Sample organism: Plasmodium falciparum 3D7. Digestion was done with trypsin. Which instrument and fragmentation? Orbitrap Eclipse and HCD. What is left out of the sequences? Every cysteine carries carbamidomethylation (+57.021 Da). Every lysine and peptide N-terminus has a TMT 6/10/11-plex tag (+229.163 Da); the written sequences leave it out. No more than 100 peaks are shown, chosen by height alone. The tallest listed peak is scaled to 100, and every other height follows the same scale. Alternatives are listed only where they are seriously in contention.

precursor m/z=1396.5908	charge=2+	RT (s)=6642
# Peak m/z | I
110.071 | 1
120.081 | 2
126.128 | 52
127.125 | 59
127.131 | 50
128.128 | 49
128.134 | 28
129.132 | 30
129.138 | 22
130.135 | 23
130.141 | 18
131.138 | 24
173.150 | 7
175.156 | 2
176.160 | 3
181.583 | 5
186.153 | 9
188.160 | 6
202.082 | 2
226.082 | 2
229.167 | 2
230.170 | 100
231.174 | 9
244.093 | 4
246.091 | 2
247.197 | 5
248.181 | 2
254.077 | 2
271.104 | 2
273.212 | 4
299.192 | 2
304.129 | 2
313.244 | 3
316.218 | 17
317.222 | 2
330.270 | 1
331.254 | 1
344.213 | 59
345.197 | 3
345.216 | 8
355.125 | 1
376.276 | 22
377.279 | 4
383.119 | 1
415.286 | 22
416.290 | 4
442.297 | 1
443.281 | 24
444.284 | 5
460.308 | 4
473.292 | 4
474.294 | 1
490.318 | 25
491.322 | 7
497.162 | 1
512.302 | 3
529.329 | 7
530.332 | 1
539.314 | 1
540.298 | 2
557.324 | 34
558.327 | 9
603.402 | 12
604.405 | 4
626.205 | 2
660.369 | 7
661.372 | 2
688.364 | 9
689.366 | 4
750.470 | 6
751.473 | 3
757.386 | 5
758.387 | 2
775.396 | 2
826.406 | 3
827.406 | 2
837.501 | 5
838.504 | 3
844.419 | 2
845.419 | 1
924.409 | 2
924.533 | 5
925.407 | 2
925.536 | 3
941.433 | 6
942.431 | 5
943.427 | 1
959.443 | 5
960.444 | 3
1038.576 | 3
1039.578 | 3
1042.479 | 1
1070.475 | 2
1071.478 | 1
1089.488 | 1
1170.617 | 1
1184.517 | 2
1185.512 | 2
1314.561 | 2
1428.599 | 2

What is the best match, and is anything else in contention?
NVNMSS(ph)DENENMNS(ph)SFINK
Posterior probability: 85%
Next best: NVNMS(ph)SDENENMNS(ph)SFINK [10%]
Too few site-determining ions to place the modification firmly.

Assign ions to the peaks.
120.081 Imm-F, 126.128 reporter ion, 127.125 reporter ion, 127.131 reporter ion, 128.128 reporter ion, 128.134 reporter ion, 129.132 reporter ion, 129.138 reporter ion, 130.135 reporter ion, 130.141 reporter ion, 131.138 reporter ion, 226.082 int EN-H2O, 230.170 whole tag, 231.174 whole tag iso1, 244.093 int EN, 246.091 int NM, 316.218 a1, 317.222 a1 iso1, 344.213 b1, 345.216 b1 iso1, 376.276 y1, 377.279 y1 iso1, 415.286 a2, 416.290 a2 iso1, 443.281 b2, 444.284 b2 iso1, 473.292 y2-NH3, 474.294 y2-NH3 iso1, 490.318 y2, 491.322 y2 iso1, 529.329 a3, 530.332 a3 iso1, 539.314 b3-H2O, 540.298 b3-NH3, 557.324 b3, 558.327 b3 iso1, 603.402 y3, 604.405 y3 iso1, 660.369 a4, 661.372 a4 iso1, 688.364 b4, 689.366 b4 iso1, 750.470 y4, 751.473 y4 iso1, 757.386 b5-H2O, 758.387 b5-H2O iso1, 775.396 b5, 837.501 y5, 838.504 y5 iso1, 844.419 b6-H3PO4, 845.419 b6-H3PO4 iso1, 959.443 b7-H3PO4, 960.444 b7-H3PO4 iso1

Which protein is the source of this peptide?
Ubiquitin specific protease, putative (PF3D7_0904600, Q8I3A3), residues 1453 to 1471.

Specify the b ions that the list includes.
b1, b2, b3, b4 and b5.